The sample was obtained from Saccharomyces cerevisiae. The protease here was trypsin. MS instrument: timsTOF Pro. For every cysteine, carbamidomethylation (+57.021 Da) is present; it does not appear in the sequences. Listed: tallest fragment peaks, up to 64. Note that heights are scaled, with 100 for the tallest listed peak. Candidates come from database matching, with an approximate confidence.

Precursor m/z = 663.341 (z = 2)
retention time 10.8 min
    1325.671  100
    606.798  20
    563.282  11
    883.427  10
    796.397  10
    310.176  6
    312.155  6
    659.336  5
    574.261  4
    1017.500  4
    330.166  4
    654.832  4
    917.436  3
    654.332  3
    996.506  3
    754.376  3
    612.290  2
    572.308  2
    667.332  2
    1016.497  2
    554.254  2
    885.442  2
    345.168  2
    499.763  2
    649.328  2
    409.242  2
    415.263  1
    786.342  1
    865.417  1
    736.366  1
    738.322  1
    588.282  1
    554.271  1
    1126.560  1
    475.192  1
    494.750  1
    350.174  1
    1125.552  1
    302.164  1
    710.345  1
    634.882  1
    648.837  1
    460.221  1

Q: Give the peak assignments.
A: y2 = 310.176, b3-H2O = 312.155, b3 = 330.166, y3 = 409.242, SHSY internal = 475.192, y9-H2O++ = 554.271, y9++ = 563.282, y4 = 572.308, y10++ = 606.798, b6-H2O = 649.328, p-H2O++ = 654.332, p-NH3++ = 654.832, y5 = 659.336, b6 = 667.332, b7-H2O = 736.366, b7 = 754.376, y6 = 796.397, y7-H2O = 865.417, y7 = 883.427, b8 = 917.436, y8 = 996.506, b9 = 1016.497, y9 = 1125.552, y9 isotope = 1126.560, p = 1325.671

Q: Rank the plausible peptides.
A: LSEISHSYVYK (confidence 0.99)

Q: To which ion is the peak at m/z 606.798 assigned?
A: The peak at m/z 606.798 is assigned to y10++, which represents the last 10 residues (SEISHSYVYK), charge 2+.

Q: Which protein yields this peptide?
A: Nuclear mRNA export protein SAC3 (SAC3, P46674), residues 1067 to 1077.

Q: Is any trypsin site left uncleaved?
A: The peptide contains none.

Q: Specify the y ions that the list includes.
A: y2, y3, y4, y5, y6, y7, y8, y9 and y10.